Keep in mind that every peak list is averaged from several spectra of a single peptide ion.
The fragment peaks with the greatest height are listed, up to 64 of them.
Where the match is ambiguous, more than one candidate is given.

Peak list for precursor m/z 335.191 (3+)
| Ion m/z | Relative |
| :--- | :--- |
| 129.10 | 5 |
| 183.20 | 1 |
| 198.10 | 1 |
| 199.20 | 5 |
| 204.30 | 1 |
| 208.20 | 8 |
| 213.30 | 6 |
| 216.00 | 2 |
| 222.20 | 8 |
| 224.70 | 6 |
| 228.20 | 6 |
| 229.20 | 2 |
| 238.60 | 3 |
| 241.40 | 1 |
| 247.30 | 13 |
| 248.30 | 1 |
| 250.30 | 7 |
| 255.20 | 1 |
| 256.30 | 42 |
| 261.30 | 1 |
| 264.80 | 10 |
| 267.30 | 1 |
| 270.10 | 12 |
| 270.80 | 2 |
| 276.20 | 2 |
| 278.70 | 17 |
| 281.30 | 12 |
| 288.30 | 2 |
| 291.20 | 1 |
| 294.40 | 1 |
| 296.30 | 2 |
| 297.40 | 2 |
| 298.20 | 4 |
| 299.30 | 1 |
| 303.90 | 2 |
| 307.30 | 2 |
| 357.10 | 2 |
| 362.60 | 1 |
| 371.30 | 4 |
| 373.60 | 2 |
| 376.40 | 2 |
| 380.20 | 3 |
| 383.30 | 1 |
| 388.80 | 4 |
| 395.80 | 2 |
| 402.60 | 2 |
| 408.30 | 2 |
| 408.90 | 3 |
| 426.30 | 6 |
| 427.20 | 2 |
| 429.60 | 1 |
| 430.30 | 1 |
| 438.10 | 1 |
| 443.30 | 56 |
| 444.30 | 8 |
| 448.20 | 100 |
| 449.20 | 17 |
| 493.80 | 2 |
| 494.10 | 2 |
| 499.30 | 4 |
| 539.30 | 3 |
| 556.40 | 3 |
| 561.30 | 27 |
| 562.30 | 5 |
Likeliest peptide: KVSQLDWK
Reliability: fairly high, 95%
Other candidates: n/a
Calculated monoisotopic mass: 1002.5498 Da; Share of listed intensity explained: 61%
Peak identities:
448.20,y3
561.30,y4
281.30,y4++
388.80,y6++
228.20,b2
443.30,b4
222.20,b4++
556.40,b5
278.70,b5++
298.20,b3-NH3
270.10,b5-H2O++ or b5-NH3++
444.30,b4 isotope
449.20,y3 isotope
562.30,y4 isotope

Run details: The sample comes from Escherichia coli. The data were collected using CID fragmentation. Fragments were measured at unit resolution, so match them within 0.5 m/z.